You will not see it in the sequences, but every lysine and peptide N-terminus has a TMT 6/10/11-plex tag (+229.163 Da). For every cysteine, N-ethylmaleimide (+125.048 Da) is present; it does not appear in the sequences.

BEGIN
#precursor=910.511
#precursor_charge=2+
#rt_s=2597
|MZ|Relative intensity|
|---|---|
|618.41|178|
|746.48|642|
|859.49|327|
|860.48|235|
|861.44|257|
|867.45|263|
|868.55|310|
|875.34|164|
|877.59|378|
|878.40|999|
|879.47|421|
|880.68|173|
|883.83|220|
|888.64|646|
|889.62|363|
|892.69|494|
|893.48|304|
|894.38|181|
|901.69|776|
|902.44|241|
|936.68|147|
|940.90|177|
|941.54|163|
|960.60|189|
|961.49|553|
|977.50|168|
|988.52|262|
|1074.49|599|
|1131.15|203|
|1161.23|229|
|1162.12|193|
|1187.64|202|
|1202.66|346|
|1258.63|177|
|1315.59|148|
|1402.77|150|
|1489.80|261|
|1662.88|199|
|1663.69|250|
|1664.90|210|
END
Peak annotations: [(860.48, "y(8)"), (961.49, "y(9) +T"), (1074.49, "y(10) +I"), (1202.66, "y(11) +Q"), (1315.59, "y(12) +L"), (1402.77, "y(13) +S"), (1489.80, "y(14) +S"), (618.41, "b(4)"), (859.49, "b(6) +QI"), (960.60, "b(7) +T"), (1187.64, "b(9) +NI"), (1258.63, "b(10) +A"), (746.48, "y(7) or b(5)"), (901.69, "precursor-H2O++")]
Assignment: TSSLQITNIANATTR (prob. 99%)
Chemical formula: C73[13C]4H135N22[15N]O27; Calculated mass: 1819.0002 Da; Intensity explained: 39%; Taxon: Mus musculus; Measured neutral mass: 1819.007 Da; Specificity: one end was not made by the enzyme

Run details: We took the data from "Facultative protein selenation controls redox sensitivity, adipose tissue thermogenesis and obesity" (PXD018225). Organism(s): Mus musculus. The digestion used trypsin. How were the spectra acquired? On LTQ Orbitrap Velos, using CID. Fragment m/z values are accurate only to about 0.5.